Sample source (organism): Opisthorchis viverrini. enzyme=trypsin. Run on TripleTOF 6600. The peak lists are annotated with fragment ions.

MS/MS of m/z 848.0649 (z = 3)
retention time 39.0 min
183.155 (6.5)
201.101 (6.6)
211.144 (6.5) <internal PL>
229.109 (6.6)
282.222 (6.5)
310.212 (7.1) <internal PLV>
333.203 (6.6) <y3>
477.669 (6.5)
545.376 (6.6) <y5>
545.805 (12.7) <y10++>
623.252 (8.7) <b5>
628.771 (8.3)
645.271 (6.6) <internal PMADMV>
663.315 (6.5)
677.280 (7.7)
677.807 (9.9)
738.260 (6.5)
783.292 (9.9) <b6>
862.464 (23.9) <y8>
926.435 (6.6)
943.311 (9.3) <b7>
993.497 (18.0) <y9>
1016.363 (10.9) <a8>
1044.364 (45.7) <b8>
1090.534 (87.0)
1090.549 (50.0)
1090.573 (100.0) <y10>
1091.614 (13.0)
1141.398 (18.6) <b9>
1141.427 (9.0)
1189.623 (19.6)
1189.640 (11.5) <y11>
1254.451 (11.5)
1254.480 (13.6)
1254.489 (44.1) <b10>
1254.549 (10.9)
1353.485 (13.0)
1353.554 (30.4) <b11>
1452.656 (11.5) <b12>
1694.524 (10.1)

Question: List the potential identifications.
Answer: LYGEC(+57.02)C(+57.02)C(+57.02)TPLVVPMADMVLSVK (prob. 99%)